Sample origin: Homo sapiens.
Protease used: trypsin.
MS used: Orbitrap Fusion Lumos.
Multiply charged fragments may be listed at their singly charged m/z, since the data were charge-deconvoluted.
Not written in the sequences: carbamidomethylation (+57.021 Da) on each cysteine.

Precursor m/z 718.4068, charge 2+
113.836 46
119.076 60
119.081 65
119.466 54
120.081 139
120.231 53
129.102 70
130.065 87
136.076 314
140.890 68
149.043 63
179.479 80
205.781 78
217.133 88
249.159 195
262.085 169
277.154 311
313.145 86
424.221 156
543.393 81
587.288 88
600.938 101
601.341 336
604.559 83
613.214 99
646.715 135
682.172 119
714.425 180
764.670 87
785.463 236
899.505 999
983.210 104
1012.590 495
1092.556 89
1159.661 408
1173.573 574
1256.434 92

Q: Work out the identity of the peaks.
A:
y5+: 601.341
y6+: 714.425
y7+: 785.463
y8+: 899.505
y9+: 1012.590
y10+: 1159.661
b2+: 277.154
b3+: 424.221
a2+: 249.159
immonium F: 120.081
immonium Y: 136.076

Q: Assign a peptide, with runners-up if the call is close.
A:
1) YLFLNAIANQLR (confidence 0.99)

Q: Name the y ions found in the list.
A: y5, y6, y7, y8, y9 and y10.